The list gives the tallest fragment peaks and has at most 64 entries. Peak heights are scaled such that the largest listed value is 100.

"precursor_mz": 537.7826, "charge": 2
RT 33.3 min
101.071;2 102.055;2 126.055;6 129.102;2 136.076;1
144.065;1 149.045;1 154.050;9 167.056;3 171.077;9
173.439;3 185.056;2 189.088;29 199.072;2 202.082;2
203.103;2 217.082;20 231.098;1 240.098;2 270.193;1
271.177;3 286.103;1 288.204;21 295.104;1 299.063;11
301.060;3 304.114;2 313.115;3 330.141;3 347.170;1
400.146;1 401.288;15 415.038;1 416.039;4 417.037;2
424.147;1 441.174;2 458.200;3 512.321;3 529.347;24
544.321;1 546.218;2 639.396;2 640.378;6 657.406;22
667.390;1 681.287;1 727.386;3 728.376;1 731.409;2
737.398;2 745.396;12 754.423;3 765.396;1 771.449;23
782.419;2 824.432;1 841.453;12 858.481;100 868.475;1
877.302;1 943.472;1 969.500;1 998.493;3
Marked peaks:
101.071  Q immonium
102.055  E immonium
189.088  a2
199.072  b2-H2O
202.082  int(SN)
217.082  b2
270.193  y2-H2O
271.177  y2-NH3
286.103  b3-H2O
288.204  y2
304.114  b3
330.141  int(SNQ)
400.146  b4-H2O
401.288  y3
458.200  int(SNQQ)
512.321  y4-NH3
529.347  y4
546.218  b5
640.378  y5-NH3
657.406  y5
754.423  y6-NH3
771.449  y6
841.453  y7-NH3
858.481  y7
Ranking: {"SESNQQIRL": "99%"}
Mods: none | Elemental formula: C43H75N15O17 | Theoretical neutral mass: 1073.5465 Da | Error: +3.8 ppm | Cleavages seen: 6 of 8 | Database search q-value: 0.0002 | From protein: Protein FAM184A (FAM184A, Q8NB25) | Location: 916-924

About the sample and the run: The biological source of the sample is Homo sapiens. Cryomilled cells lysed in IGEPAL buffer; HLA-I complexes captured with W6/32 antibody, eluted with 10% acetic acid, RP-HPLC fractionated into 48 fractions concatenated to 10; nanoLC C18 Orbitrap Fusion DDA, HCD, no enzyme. Note that the peptides were measured with no protease digestion. Analysis was carried out on Orbitrap Fusion.